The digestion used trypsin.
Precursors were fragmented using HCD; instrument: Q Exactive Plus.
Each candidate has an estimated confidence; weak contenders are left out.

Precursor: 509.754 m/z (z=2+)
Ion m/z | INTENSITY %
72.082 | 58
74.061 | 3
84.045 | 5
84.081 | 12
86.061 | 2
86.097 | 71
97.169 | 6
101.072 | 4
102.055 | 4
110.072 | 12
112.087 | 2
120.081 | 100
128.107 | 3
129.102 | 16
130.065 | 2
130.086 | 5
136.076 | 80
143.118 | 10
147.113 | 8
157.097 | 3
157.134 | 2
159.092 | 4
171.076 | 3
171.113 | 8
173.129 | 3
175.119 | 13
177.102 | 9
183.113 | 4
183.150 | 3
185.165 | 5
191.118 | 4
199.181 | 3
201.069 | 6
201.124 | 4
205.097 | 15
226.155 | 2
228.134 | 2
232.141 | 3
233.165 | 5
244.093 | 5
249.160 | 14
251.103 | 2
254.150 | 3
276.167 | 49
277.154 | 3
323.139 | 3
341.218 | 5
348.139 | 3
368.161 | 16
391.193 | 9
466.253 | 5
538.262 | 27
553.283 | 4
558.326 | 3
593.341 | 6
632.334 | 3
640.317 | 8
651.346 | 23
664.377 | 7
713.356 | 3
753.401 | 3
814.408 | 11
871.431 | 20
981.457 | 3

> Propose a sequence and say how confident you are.
1. FGYIFDTR (prob. 0.99)

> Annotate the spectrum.
175.12: y1, 276.17: y2, 391.19: y3, 538.26: y4, 651.35: y5, 814.41: y6, 871.43: y7, 205.10: b2, 368.16: b3, 177.10: a2, 249.16: internal YI-CO, 277.15: internal YI, 74.06: immonium T, 86.10: immonium L/I, 112.09: immonium R-NH3, 120.08: immonium F, 136.08: immonium Y

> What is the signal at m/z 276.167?
mz=276.167; ion=y2; description=the last 2 residues (TR), charge 1+

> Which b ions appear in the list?
b2 and b3.